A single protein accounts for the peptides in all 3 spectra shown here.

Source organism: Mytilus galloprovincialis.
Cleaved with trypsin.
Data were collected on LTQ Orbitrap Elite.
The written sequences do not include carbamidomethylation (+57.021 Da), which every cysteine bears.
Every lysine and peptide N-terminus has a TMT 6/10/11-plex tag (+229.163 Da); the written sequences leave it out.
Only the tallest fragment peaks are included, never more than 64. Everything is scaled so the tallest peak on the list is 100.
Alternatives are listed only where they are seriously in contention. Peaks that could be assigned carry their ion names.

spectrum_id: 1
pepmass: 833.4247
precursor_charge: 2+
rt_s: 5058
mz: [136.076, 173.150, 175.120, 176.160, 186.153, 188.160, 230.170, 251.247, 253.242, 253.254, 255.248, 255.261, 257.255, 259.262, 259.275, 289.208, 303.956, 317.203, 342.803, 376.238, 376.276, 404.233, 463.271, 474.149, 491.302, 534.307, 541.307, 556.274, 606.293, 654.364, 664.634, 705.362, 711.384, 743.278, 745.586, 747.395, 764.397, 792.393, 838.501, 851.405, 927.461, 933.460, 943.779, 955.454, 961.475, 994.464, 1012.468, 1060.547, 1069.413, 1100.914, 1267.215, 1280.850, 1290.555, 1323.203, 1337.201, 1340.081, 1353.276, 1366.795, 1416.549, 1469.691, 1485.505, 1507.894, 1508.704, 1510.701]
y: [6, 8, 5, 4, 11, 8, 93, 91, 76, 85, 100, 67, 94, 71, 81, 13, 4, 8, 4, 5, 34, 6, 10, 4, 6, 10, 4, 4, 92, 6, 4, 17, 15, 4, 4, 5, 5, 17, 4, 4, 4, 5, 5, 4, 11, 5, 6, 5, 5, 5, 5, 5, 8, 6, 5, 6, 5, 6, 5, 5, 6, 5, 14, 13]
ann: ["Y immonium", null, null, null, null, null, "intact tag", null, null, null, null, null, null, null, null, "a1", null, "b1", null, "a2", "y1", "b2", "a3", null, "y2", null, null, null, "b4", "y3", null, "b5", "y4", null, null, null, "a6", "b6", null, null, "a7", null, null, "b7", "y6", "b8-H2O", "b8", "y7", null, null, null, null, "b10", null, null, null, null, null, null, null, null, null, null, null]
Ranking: {"SSSDVSYGYDK": 0.99}

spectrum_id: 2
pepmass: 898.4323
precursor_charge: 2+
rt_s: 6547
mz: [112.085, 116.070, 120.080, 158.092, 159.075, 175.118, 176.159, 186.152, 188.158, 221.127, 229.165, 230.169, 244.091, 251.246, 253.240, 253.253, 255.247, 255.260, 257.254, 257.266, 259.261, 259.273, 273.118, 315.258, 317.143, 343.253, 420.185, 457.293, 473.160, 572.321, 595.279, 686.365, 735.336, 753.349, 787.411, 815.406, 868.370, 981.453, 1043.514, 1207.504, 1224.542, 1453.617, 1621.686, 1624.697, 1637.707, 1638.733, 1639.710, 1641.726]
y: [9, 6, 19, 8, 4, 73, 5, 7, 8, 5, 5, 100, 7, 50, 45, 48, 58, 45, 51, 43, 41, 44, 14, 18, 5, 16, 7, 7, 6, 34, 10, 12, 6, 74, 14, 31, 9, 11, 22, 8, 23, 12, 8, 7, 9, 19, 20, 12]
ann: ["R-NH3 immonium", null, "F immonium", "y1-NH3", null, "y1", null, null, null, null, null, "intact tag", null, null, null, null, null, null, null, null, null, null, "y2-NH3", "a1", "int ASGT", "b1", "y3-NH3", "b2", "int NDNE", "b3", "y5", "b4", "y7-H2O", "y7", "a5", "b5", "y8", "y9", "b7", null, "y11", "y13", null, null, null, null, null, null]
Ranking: {"LNDNEIDASGTFDR": 0.99}

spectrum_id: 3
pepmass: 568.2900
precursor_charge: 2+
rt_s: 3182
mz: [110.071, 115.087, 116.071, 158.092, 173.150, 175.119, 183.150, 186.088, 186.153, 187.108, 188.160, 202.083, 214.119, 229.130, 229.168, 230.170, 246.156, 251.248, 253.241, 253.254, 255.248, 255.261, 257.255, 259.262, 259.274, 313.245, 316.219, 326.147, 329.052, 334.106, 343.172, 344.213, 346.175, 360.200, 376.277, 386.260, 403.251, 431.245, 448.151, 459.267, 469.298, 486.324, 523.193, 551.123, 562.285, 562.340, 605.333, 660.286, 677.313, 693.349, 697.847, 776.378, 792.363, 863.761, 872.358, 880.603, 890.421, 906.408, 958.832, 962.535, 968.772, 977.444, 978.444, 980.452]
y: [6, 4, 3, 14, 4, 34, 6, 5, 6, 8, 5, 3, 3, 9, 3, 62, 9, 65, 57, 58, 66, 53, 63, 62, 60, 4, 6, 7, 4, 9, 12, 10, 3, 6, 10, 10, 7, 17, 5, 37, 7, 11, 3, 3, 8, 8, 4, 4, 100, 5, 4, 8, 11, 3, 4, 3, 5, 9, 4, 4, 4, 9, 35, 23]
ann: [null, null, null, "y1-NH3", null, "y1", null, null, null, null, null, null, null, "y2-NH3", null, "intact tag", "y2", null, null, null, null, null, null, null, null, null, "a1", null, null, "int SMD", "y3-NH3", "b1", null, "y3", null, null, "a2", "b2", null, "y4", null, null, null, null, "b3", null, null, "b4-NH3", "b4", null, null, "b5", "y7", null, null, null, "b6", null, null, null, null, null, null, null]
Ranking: {"NSMDVNAR": 0.99}

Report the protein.
Vitellogenin domain-containing protein (MGAL_10B060088, A0A8B6F476).